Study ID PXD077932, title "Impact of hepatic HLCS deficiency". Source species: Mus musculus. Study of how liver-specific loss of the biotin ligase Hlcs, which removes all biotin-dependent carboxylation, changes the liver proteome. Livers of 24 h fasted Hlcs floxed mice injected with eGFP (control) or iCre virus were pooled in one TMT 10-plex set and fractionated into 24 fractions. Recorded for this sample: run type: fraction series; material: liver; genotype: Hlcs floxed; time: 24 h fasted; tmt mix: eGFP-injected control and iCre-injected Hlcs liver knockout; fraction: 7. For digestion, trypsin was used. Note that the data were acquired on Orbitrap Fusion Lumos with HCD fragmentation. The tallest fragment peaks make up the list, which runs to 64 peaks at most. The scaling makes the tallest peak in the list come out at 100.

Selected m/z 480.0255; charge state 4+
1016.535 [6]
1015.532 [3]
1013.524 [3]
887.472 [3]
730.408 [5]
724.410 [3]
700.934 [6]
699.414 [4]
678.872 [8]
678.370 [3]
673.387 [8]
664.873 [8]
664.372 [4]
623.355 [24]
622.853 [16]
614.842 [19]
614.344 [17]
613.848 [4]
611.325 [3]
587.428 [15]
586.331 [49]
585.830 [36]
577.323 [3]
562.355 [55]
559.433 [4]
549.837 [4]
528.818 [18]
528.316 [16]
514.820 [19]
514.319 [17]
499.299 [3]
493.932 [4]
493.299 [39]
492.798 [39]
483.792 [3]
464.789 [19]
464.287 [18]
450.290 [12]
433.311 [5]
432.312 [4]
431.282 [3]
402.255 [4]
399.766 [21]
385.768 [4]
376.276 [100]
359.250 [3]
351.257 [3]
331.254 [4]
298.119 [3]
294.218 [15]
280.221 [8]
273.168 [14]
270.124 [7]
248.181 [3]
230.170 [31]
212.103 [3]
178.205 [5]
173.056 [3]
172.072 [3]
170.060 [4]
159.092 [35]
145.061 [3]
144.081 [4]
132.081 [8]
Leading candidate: [+229.1629]-K[+229.1629]PNEGADGQWK[+229.1629]
Estimated probability: 99%
Elemental formula: C77[13C]12H140N19[15N]3O24
Error: +0.2 ppm
Intensity explained: 72%
Bonds covered: 9 of 10
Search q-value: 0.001
Taxon: Mus musculus
Measured neutral mass: 1916.073 Da
Residues the ladder does not order: P2-N3
Fragment ions: int. DG-CO at 145.061, immonium W at 159.092, int. DG at 173.056, int. PN at 212.103, tag ion at 230.170, y2-NH3 2+ at 273.168, b1 2+ at 294.218, y1-NH3 at 359.250, y1 at 376.276, b3 2+ at 399.766, b4 2+ at 464.287, b4 2+ 13C at 464.789, b5-H2O 2+ at 483.792, b5 2+ at 492.798, b5 2+ 13C at 493.299, b6 2+ at 528.316, b6 2+ 13C at 528.818, a1 at 559.433, y2 at 562.355, b7 2+ at 585.830, b7 2+ 13C at 586.331, b1 at 587.428, b8 2+ at 614.344, b8 2+ 13C at 614.842, y3-NH3 at 673.387, b9 2+ at 678.370, y4-NH3 at 730.408